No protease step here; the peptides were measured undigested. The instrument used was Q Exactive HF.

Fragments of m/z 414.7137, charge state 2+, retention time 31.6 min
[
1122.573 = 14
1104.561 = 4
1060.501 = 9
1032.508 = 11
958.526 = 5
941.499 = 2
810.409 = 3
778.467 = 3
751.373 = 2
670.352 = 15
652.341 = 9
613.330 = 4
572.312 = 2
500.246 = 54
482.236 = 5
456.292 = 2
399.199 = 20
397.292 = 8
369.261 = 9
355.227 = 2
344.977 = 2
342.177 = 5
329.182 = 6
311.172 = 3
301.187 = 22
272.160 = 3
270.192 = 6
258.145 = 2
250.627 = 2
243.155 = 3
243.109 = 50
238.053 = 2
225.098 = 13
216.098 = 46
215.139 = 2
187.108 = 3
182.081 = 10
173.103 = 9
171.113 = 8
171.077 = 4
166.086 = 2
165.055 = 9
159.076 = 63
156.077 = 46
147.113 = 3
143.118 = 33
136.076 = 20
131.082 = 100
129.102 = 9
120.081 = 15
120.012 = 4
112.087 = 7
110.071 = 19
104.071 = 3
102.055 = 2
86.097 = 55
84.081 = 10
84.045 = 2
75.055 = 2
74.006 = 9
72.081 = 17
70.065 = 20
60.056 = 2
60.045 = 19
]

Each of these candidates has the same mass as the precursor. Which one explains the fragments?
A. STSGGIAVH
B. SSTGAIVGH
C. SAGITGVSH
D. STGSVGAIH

C, peptide SAGITGVSH. Match counts for b and y ions: 1 for A, 1 for B, 11 for C and 1 for D.

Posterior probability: 99%
Marked peaks:
60.045 → a1
72.081 → immonium V
86.097 → immonium L/I
110.071 → immonium H
131.082 → a2
143.118 → internal-GI-CO
156.077 → y1
159.076 → b2
171.113 → internal-GI
187.108 → internal-VS
215.139 → internal-IT
216.098 → b3
225.098 → y2-H2O
243.109 → y2
250.627 → y5++
258.145 → internal-TGV
272.160 → internal-GIT
301.187 → a4
311.172 → b4-H2O
329.182 → b4
342.177 → y3
399.199 → y4
482.236 → y5-H2O
500.246 → y5
613.330 → y6
652.341 → y7-H2O
670.352 → y7